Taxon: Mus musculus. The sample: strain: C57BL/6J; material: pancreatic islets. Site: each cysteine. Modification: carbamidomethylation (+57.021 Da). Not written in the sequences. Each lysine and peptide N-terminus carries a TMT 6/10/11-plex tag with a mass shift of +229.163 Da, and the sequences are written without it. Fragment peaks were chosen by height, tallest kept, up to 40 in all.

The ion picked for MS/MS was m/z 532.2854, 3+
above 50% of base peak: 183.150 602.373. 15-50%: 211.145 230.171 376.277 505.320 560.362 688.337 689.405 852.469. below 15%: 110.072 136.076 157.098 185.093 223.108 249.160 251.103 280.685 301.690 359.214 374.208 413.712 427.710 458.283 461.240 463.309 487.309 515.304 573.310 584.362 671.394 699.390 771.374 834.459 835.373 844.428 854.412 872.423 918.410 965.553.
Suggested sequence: EVDN(deam)M(ox)TVPSK
How sure: near certain
Next best: none close
PTMs: deamidation on N4 and oxidation on M5 | Theoretical neutral mass: 1593.8326 Da | Intensity explained: 32% | Cleavages seen: 8 of 9 | Protein: Solute carrier family 12 member 6 (Slc12a6, Q924N4) | Species: Mus musculus | Measured neutral mass: 1593.834 Da
Annotation: [(230.171, "whole tag"), (280.685, "y3^2+"), (359.214, "b1"), (376.277, "y1"), (458.283, "b2"), (463.309, "y2"), (560.362, "y3"), (573.310, "b3"), (688.337, "b4"), (771.374, "b5-CH4SO"), (835.373, "b5"), (872.423, "b6-CH4SO"), (918.410, "b6-H2O")]